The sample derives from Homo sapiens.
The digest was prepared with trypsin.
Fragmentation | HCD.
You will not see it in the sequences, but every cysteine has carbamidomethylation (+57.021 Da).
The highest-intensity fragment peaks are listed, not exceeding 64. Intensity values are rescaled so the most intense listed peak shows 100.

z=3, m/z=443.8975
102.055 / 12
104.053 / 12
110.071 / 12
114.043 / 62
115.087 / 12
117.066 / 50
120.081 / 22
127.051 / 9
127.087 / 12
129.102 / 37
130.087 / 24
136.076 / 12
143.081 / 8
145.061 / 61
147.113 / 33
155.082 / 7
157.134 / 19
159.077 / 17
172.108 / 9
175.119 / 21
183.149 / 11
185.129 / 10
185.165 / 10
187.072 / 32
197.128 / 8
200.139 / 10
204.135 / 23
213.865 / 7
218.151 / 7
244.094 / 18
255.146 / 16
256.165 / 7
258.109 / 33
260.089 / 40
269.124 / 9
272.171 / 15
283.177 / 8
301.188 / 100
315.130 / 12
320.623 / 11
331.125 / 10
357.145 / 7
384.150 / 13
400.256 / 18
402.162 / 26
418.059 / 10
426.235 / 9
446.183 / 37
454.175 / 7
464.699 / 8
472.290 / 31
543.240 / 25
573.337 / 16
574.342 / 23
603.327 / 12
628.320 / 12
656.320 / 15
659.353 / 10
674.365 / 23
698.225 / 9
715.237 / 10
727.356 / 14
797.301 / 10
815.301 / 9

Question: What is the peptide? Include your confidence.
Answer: RCEPIAMTVPR
Probability correct: 0.99
Lower-ranked matches: -

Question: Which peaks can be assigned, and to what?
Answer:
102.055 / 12 immonium E
104.053 / 12 immonium M
110.071 / 12 unknown
114.043 / 62 unknown
115.087 / 12 unknown
117.066 / 50 unknown
120.081 / 22 unknown
127.051 / 9 unknown
127.087 / 12 unknown
129.102 / 37 unknown
130.087 / 24 unknown
136.076 / 12 unknown
143.081 / 8 unknown
145.061 / 61 unknown
147.113 / 33 unknown
155.082 / 7 unknown
157.134 / 19 unknown
159.077 / 17 unknown
172.108 / 9 unknown
175.119 / 21 y1
183.149 / 11 unknown
185.129 / 10 unknown
185.165 / 10 unknown
187.072 / 32 unknown
197.128 / 8 unknown
200.139 / 10 unknown
204.135 / 23 unknown
213.865 / 7 unknown
218.151 / 7 unknown
244.094 / 18 unknown
255.146 / 16 y2-NH3
256.165 / 7 unknown
258.109 / 33 unknown
260.089 / 40 unknown
269.124 / 9 unknown
272.171 / 15 y2
283.177 / 8 unknown
301.188 / 100 unknown
315.130 / 12 unknown
320.623 / 11 unknown
331.125 / 10 unknown
357.145 / 7 unknown
384.150 / 13 unknown
400.256 / 18 unknown
402.162 / 26 unknown
418.059 / 10 unknown
426.235 / 9 unknown
446.183 / 37 b3
454.175 / 7 unknown
464.699 / 8 unknown
472.290 / 31 y4
543.240 / 25 b4
573.337 / 16 unknown
574.342 / 23 unknown
603.327 / 12 y5
628.320 / 12 a5
656.320 / 15 b5
659.353 / 10 unknown
674.365 / 23 y6
698.225 / 9 unknown
715.237 / 10 unknown
727.356 / 14 b6
797.301 / 10 unknown
815.301 / 9 unknown